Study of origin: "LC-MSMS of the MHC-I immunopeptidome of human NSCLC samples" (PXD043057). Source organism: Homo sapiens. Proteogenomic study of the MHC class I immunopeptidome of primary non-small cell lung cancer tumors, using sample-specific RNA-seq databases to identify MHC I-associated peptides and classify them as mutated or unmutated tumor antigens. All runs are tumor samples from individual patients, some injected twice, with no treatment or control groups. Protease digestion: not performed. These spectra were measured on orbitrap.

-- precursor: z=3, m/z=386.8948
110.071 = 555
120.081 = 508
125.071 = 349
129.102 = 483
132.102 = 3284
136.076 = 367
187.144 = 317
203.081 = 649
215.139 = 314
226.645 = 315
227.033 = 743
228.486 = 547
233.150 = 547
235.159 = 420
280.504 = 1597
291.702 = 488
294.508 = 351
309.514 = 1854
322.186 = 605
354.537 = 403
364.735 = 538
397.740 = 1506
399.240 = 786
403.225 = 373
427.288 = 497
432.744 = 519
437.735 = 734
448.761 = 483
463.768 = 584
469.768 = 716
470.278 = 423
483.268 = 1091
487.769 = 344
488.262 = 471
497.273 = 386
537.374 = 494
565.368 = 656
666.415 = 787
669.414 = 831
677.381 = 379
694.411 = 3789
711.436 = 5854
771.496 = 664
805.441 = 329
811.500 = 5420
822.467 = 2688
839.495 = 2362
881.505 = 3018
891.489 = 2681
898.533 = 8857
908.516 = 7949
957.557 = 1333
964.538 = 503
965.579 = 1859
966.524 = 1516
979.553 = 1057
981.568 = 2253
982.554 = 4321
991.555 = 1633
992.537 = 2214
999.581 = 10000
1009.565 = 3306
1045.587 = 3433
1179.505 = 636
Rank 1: RRRLEQSTL
P(correct): 99%
Formula: C47H87N19O15
Theoretical neutral mass: 1157.6629 Da
Precursor mass error: -0.3 ppm
Intensity explained: 36%
Cleavages seen: 6 of 8
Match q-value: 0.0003
Protein match: GH3 domain-containing protein (GHDC, Q8N2G8)
Position in protein: 52-60
Neutral mass: 1157.663 Da
Order taken from the database: none
Ions assigned:
  132.102 y1
  233.150 y2
  235.159 b3++
  291.702 b4++
  711.436 b5
  839.495 b6
  463.768 b7++
  215.139 y2-H2O
  226.645 b3-NH3++
  565.368 b4-NH3
  694.411 b5-NH3
  822.467 b6-NH3
  908.516 b7-H2O
  1009.565 b8-H2O
  811.500 a6